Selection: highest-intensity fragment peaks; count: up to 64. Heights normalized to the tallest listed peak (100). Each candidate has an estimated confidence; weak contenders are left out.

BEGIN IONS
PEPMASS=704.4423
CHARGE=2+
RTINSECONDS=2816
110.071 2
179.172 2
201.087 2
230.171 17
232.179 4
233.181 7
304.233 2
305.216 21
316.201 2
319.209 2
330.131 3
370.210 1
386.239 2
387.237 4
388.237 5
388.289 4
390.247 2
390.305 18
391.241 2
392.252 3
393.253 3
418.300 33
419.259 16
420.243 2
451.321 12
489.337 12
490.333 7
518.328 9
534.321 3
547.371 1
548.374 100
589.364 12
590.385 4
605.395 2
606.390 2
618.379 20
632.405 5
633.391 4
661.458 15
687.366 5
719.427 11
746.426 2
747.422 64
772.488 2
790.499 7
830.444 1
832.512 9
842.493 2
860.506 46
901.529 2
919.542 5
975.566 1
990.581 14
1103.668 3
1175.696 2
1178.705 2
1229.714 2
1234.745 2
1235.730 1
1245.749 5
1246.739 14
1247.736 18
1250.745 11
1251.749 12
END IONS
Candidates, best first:
1. [TMTpro]-IAEELPK[TMTpro]: 0.99
Chemical formula: C52[13C]14H112N10[15N]4O18
Calculated mass: 1406.8630 Da
Cleavages seen: 6 of 6
Protein: Exosome complex component 10 (EXOSC10, Q01780)
Organism: Homo sapiens
Order not fixed by the main ion series: none
Peak labels: 451.321 y1, 548.374 y2, 661.458 y3, 790.499 y4, 919.542 y5, 990.581 y6, 418.300 b1, 489.337 b2, 618.379 b3, 747.422 b4, 860.506 b5, 772.488 y4-H2O, 387.237 y4-NH3++, 901.529 y5-H2O, 842.493 b5-H2O, 390.305 a1, 590.385 a3, 719.427 a4, 832.512 a5, 201.087 AE internal, 330.131 AEE internal, 305.216 intact tag

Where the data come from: The sample was taken from Homo sapiens. Proteins were cut into peptides with trypsin. Method used for fragmentation: HCD.